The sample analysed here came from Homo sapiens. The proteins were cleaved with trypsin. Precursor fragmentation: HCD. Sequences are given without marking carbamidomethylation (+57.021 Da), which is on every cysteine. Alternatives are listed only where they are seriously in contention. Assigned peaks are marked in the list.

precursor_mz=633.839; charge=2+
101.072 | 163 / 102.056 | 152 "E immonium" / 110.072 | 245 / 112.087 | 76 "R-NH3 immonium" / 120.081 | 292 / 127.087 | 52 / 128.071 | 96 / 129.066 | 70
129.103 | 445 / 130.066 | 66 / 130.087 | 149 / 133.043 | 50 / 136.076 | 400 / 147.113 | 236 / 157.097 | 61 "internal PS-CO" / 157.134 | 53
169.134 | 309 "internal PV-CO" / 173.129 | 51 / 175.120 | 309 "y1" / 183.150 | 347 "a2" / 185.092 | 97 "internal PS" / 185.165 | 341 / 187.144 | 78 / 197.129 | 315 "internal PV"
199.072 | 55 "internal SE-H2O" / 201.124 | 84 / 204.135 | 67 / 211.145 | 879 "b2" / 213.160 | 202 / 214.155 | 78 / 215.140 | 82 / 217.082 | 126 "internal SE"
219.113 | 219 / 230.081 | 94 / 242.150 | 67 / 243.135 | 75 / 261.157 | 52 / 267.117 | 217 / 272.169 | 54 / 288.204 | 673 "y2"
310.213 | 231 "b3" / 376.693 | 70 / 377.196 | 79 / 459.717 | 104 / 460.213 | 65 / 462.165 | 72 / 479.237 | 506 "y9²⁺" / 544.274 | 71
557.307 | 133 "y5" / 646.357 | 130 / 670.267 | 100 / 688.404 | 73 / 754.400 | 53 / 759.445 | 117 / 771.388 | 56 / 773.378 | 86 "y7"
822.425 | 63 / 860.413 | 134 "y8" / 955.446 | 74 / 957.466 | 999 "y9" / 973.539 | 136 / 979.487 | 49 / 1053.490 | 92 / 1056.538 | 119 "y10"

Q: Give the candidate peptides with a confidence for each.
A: LPVPSSEGPDLR (99%)

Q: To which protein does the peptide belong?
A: Leukocyte-specific transcript 1 protein (LST1, O00453), residues 62 to 73.

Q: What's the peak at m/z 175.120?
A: The ion y1 accounts for m/z 175.120: the last residue (R), charge 1+.

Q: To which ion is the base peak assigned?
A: The identity of the m/z 957.466 peak is y9: the last 9 residues (PSSEGPDLR), charge 1+.

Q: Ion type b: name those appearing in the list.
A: b2 and b3.